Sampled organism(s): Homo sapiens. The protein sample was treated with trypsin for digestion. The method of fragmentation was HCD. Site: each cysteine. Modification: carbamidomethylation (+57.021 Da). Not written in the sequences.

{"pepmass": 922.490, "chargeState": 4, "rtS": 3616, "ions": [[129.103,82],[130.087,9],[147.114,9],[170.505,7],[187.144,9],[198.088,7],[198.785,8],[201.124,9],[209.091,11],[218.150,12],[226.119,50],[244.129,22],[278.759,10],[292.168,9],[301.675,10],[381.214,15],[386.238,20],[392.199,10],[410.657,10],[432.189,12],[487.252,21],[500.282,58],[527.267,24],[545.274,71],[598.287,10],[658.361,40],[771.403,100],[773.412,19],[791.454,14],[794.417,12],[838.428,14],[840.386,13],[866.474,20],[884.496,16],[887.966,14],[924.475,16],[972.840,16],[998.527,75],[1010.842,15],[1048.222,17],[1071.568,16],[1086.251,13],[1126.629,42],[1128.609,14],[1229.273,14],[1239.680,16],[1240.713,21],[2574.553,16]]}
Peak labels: y1-H2O 129.103, y1-NH3 130.087, y1 147.114, y2-NH3 201.124, y2 218.150, int DK 244.129, y4 386.238, b4 432.189, y5 500.282, b5-H2O 527.267, b5 545.274, y6-NH3 598.287, b6 658.361, y8 771.403, y16++ 791.454, b16++ 838.428, y9-H2O 866.474, y9 884.496, b17++ 887.966, y10 998.527, y21++ 1071.568, y11 1126.629
Likeliest peptide: GMDKILLSSGRDASLMVTNDGATILKNIGVDNPAAK as its M+1 isotope - fairly confident
Chemical formula: C156H269N45O53S2 | Share of listed intensity explained: 64% | Taxon: Homo sapiens | Observed mass: 3685.931 Da (M+1 peak) | Residues the ladder does not order: G1-K4, L7-L15, T18-D20, G21-L25, G29-D31, P33-A34